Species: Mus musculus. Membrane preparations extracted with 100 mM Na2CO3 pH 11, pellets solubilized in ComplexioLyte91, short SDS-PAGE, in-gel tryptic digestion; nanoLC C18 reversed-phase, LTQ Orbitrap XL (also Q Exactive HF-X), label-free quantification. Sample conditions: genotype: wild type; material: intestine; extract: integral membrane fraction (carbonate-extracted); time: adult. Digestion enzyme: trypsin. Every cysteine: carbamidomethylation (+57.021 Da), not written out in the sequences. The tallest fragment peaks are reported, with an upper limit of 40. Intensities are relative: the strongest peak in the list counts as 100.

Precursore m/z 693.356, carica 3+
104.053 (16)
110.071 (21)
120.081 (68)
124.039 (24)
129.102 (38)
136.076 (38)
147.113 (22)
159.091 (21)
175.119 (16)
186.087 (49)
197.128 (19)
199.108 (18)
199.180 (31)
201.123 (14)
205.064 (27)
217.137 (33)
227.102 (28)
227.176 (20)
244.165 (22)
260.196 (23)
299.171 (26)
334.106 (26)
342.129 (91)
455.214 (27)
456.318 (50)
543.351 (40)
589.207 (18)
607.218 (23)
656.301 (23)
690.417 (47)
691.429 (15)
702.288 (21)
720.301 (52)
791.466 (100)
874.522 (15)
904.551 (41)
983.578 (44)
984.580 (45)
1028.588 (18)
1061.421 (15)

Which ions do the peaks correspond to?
{"y7": 791.466, "internal PED": 342.129, "imm. F": 120.081, "b6": 720.301, "y4": 456.318, "y6": 690.417, "y8": 904.551, "y5": 543.351, "y1-H2O": 129.102, "internal LL-CO": 199.180, "internal PE": 227.102, "internal IPED": 455.214, "b2": 205.064, "b3": 334.106, "y2": 260.196, "b5": 607.218, "b6-CH4SO": 656.301, "y1": 147.113, "b6-H2O": 702.288, "imm. W": 159.091, "internal LL": 227.176, "internal PV": 197.128, "internal PE-CO": 199.108, "b5-H2O": 589.207, "imm. M": 104.053, "b9": 1061.421}

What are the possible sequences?
M[Oxidation]GESWIPEDLLTFSPVLK
Assignment confidence: 99%

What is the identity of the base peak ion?
m/z 791.466 is labelled y7, which refers to the last 7 residues (TFSPVLK), charge 1+.